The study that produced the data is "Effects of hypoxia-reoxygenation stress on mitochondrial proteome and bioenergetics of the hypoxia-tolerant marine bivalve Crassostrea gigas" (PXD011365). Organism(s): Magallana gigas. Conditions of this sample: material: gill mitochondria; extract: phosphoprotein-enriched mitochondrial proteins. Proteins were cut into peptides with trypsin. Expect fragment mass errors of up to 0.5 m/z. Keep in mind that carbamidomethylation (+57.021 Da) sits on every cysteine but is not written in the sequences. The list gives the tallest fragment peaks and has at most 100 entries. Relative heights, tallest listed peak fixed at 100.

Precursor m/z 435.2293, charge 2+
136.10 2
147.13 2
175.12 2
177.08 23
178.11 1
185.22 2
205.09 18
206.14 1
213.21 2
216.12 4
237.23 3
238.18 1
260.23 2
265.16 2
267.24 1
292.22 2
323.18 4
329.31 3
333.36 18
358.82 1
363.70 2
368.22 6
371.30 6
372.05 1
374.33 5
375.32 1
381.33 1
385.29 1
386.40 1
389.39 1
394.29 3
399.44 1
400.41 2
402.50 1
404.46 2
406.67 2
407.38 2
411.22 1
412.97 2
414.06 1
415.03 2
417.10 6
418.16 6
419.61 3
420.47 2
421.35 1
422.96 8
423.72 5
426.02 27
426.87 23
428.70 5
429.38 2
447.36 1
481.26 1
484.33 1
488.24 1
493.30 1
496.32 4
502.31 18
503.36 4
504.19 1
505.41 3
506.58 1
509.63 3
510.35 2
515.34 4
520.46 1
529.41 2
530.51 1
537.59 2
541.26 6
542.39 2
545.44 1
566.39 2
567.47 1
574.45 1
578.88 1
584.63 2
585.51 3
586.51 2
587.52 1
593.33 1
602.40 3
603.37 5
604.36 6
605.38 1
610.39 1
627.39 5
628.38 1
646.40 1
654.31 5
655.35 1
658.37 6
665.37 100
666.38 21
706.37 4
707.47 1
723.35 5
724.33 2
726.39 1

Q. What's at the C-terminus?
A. That is lysine (K).

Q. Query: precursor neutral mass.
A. 868.444 Da = 2 × (m/z − 1.00728).

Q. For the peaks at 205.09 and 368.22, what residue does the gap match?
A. The interval measures 163.13 and matches tyrosine (Y), residue mass 163.06.

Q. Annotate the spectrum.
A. 147.13 = y1, 374.33 = y3, 502.31 = y4, 665.37 = y5, 333.36 = y5²⁺, 205.09 = b2, 368.22 = b3, 496.32 = b4, 723.35 = b6, 706.37 = b6-NH3, 177.08 = a2, 426.02 = prec-H2O²⁺, 375.32 = y3 13C, 503.36 = y4 13C, 666.38 = y5 13C, 707.47 = b6-NH3 13C, 724.33 = b6 13C

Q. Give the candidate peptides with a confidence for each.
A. GFYQNIK (confidence 99%)